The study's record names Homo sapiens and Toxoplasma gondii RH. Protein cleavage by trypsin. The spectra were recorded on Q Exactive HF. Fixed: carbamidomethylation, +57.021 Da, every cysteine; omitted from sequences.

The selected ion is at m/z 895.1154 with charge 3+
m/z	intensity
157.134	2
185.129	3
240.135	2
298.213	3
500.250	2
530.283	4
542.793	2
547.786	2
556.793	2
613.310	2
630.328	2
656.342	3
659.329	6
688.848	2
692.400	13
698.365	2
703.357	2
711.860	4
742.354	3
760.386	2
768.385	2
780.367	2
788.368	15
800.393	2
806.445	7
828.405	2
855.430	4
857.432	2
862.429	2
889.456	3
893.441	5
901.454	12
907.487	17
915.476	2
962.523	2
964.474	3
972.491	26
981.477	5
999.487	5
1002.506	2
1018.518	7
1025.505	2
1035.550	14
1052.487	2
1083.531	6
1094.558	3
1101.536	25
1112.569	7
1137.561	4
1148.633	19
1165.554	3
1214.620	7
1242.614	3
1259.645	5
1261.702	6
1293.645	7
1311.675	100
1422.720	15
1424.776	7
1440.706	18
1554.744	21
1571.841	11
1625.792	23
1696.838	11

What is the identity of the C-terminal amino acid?
That is arginine (R).

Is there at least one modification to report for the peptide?
No, nothing to report.

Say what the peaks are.
530.283: y4 | 659.329: y5 +E | 788.368: y6 +E | 901.454: y7 +I | 972.491: y8 +A | 1101.536: y9 +E | 1214.620: y10 +L | 1311.675: y11 +P | 656.342: y11(2+) | 1440.706: y12 +E | 1554.744: y13 +N | 1625.792: y14 +A | 1696.838: y15 +A | 185.129: b2 +AL | 298.213: b3 +L | 1083.531: y9-18 | 1422.720: y12-18 | 711.860: y12-18(2+) | 157.134: a2

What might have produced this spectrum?
ALLAGVESDMAANEPLEAIEEFHAR
ID confidence: highly likely
Close rivals: none in contention